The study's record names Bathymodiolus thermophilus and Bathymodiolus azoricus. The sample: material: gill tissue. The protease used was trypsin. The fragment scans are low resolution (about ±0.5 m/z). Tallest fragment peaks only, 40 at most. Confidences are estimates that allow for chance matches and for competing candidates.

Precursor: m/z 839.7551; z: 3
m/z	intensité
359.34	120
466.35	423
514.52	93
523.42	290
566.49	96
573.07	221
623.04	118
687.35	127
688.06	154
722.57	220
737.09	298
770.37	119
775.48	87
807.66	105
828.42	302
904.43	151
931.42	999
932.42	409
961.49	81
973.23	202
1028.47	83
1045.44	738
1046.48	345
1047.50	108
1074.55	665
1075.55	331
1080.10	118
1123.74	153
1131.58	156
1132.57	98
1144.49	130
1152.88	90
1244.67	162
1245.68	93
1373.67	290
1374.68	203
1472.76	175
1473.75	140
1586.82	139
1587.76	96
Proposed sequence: IGIVNFMEGIGLEVNPNM(+15.99)VDSPR [high]
Formula: C109H177N29O35S2 | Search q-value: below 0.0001 | Order not shown by the fragments: I1-M7, P16-M18, V19-D20, P22-R23
Assignments: 359.34 y3, 466.35 y8++, 523.42 y9++, 566.49 b11++, 623.04 b12++, 687.35 b13++, 722.57 y13++, 737.09 b14++, 770.37 y14-NH3++ or y14-H2O++, 775.48 b7, 807.66 y15++, 904.43 b8, 931.42 y8, 932.42 y8 M+1, 961.49 b9, 973.23 b18++, 1028.47 y9-NH3, 1045.44 y9, 1046.48 y9 M+1, 1074.55 b10, 1075.55 b10 M+1, 1080.10 b20++, 1123.74 b21++, 1131.58 b11, 1132.57 b11 M+1, 1144.49 y10, 1244.67 b12, 1245.68 b12 M+1, 1373.67 b13, 1374.68 b13 M+1, 1472.76 b14, 1473.75 b14 M+1, 1586.82 b15, 1587.76 b15 M+1